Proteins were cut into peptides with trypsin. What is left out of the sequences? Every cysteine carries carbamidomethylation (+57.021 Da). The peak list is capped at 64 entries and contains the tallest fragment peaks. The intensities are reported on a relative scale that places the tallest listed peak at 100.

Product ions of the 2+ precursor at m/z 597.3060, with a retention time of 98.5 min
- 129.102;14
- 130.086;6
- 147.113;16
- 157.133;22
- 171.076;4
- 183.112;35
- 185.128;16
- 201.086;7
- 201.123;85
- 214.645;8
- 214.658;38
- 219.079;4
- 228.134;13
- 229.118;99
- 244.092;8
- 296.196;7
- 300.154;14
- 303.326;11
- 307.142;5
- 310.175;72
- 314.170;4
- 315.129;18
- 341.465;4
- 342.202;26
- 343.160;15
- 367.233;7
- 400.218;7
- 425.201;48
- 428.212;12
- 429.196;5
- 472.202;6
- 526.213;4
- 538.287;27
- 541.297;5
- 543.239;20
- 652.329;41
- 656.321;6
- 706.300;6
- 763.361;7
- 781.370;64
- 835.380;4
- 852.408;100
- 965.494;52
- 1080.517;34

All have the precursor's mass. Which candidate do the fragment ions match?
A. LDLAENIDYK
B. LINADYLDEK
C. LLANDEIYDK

Candidate A, LDLAENIDYK. How many b and y ions does each candidate match? 12 for A, 2 for B and 5 for C.

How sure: very high
Identified fragments:
147.113 → y1 +K
310.175 → y2 +Y
425.201 → y3 +D
538.287 → y4 +I
652.329 → y5 +N
781.370 → y6 +E
852.408 → y7 +A
965.494 → y8 +L
1080.517 → y9 +D
229.118 → b2 +LD
342.202 → b3 +L
656.321 → b6 +AEN
129.102 → y1-H2O
130.086 → y1-NH3
763.361 → y6-H2O
835.380 → y7-NH3
201.123 → a2
157.133 → int LA-CO
185.128 → int LA
201.086 → int AE
228.134 → int NI
244.092 → int EN
300.154 → int DLA
314.170 → int LAE
315.129 → int AEN
343.160 → int NID
428.212 → int LAEN
429.196 → int DLAE
472.202 → int ENID